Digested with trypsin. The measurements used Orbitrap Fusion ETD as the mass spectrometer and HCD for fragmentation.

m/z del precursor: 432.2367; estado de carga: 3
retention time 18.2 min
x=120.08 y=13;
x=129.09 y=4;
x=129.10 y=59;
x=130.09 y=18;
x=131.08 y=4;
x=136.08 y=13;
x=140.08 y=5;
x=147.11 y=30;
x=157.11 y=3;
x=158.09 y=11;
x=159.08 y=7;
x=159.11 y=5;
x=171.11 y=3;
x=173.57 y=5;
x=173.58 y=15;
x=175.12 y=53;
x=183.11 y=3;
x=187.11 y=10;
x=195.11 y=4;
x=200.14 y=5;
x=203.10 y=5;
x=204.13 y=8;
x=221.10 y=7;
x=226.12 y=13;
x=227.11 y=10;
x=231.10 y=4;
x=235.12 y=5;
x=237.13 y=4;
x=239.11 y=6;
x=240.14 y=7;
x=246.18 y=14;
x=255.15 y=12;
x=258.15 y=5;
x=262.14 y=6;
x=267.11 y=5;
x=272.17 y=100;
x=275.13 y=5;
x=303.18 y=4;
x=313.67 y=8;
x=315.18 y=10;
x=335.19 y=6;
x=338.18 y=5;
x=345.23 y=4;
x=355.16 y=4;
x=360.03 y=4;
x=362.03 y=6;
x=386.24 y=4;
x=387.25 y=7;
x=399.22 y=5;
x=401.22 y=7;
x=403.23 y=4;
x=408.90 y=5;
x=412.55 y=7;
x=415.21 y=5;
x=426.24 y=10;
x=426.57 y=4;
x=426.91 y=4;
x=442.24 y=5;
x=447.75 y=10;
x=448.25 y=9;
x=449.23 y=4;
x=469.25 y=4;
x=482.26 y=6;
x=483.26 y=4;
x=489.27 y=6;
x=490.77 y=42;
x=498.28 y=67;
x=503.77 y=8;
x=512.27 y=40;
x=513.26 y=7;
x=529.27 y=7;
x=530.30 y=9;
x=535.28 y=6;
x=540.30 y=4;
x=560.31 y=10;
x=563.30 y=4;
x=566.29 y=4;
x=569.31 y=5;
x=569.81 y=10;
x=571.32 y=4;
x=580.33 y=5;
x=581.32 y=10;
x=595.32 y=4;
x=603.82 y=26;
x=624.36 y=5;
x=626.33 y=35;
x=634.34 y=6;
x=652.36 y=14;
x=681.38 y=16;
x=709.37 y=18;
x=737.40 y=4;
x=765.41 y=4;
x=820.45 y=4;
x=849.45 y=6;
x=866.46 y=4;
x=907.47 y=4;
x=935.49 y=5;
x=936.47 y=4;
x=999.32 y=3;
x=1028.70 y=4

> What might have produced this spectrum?
ASRPTRPQEPR (prob. 0.99)

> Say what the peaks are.
175.12 y1 +R; 272.17 y2 +P; 401.22 y3 +E; 529.27 y4 +Q; 626.33 y5 +P; 313.67 y5^2; 442.24 y7^2 +TR; 490.77 y8^2 +P; 159.08 b2 +AS; 315.18 b3 +R; 158.09 b3^2; 335.19 b6^2 +PTR; 447.75 b8^2 +PQ; 512.27 b9^2 +E; 157.11 y1-H2O; 255.15 y2-NH3; 765.41 y6-NH3; 866.46 y7-NH3; 482.26 y8-NH3^2; 560.31 y9-NH3^2; 603.82 y10-NH3^2; 652.36 b6-NH3; 131.08 a2; 426.24 prec-H2O^3; 426.57 prec-NH3^3; 226.12 int. PQ; 355.16 int. PQE; 709.37 int. PTRPQE; 426.91 prec-NH3^3 13C

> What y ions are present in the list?
y1, y2, y3, y4, y5, y7 and y8.